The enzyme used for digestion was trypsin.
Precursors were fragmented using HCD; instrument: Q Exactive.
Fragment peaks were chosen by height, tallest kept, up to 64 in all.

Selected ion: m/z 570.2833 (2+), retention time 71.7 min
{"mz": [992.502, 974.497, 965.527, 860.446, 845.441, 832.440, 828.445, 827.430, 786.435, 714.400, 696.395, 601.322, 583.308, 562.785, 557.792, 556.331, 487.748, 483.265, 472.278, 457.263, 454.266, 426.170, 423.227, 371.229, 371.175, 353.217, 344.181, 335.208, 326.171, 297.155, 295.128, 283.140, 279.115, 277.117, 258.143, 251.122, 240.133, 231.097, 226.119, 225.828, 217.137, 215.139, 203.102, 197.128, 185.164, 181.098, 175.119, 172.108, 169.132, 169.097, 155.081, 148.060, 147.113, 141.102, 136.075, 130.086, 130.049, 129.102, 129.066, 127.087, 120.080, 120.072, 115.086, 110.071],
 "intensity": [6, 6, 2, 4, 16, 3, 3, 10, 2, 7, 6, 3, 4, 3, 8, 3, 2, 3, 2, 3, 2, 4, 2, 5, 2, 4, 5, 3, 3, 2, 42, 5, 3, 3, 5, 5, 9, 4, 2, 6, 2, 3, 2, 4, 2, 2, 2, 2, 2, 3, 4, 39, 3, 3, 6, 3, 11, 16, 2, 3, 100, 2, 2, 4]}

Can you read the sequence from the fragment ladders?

The precursor at m/z 570.2833 with charge 2+ has a neutral mass of 1138.552 Da.

Here is the y series, read from the C-terminus and starting from water plus a proton (19.018):
y1 148.060: +129.042 = E
y2 295.128: +147.068 = F
y3 426.170: +131.042 = M
Going from the last y ion to the whole peptide (MH+): 713.39 = residues not identified by this step

From a start of one proton (1.007), the b ions read from the N-terminal end:
b2 258.143: +257.136 = perhaps A + W, or E + K, or R + T (order unknown)
b3 371.229: +113.086 = L/I
b4 472.278: +101.049 = T
b5 601.322: +129.044 = E
b6 714.400: +113.078 = L/I
b7 845.441: +131.041 = M
b8 992.502: +147.061 = F
Final b -> MH+ less water: 129.05 = E

What the steps support is [257.136]LTELMFE; they leave the rest open. L is written for L/I.

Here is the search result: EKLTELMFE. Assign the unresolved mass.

EK accounts for the 257.136 gap (calc. 257.138).
Its calculated mass is 1138.558 Da, and the precursor gives 1138.552.

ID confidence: confident, 99%
Annotation: 148.060 = y1; 295.128 = y2; 426.170 = y3; 258.143 = b2; 371.229 = b3; 472.278 = b4; 601.322 = b5; 714.400 = b6; 845.441 = b7; 423.227 = b7 2+; 992.502 = b8; 130.049 = y1-H2O; 277.117 = y2-H2O; 240.133 = b2-H2O; 353.217 = b3-H2O; 454.266 = b4-H2O; 583.308 = b5-H2O; 696.395 = b6-H2O; 827.430 = b7-H2O; 974.497 = b8-H2O; 487.748 = b8-H2O 2+; 197.128 = internal LT-H2O; 203.102 = internal TE-CO; 215.139 = internal LT; 231.097 = internal TE; 251.122 = internal MF-CO; 279.115 = internal MF; 326.171 = internal LTE-H2O; 344.181 = internal LTE; 457.263 = internal LTEL; 120.080 = Imm-F